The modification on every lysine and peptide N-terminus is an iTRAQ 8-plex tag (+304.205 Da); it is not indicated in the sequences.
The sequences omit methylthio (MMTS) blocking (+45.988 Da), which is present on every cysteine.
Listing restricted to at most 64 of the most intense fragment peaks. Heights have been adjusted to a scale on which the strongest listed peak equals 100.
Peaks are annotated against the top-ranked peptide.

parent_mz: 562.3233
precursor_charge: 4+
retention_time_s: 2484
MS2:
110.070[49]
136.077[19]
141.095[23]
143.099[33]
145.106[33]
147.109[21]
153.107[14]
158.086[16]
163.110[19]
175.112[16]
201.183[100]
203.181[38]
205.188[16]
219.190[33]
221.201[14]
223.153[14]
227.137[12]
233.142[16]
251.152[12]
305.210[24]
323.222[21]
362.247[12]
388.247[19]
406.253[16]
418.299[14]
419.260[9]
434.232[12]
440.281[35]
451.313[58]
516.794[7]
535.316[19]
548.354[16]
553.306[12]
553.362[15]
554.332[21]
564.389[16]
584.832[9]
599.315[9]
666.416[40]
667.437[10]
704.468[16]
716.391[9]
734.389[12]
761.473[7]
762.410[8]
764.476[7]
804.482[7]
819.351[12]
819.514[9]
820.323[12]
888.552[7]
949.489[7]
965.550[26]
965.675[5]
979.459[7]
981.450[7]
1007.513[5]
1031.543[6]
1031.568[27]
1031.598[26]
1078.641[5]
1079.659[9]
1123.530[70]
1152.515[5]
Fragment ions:
y1 +K	451.313
y3 +RP	704.468
y4 +D	819.514
y6 +PD	1031.568
y7 2+ +H	584.832
y10 2+ +GEL	734.389
b1 +T	406.253
b3 +FI	666.416
b6 +IGE	965.550
b7 +L	1078.641
b13 3+	599.315
b2-H2O	535.316
b4-H2O	761.473
immonium H	110.070
tag ion	305.210
Peptide matches:
1. TFIIGELHPDDRPK, confident
Modifications: only the fixed ones | Elemental formula: C88[13C]14H164N26[15N]2O28 | Theoretical neutral mass: 2245.2680 Da | Explained intensity: 27% | Cleavages seen: 9 of 13 | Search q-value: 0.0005 | From protein: Cytochrome b5 (CYB5A, P00167) | Position in protein: 78-91 | Species: Homo sapiens | Observed mass: 2245.264 Da | Order not shown by the fragments: F2-I3, G5-E6, P9-D10, R12-P13

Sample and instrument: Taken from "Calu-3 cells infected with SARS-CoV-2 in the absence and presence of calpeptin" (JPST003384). The sample was prepared from Homo sapiens. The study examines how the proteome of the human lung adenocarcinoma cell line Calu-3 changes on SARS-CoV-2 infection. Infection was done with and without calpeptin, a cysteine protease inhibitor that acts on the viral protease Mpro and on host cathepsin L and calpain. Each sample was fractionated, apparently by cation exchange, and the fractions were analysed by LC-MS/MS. Experimental condition: strain: Calu-3; material: cells. Protease used: trypsin. Mass spectrometer: TripleTOF 5600.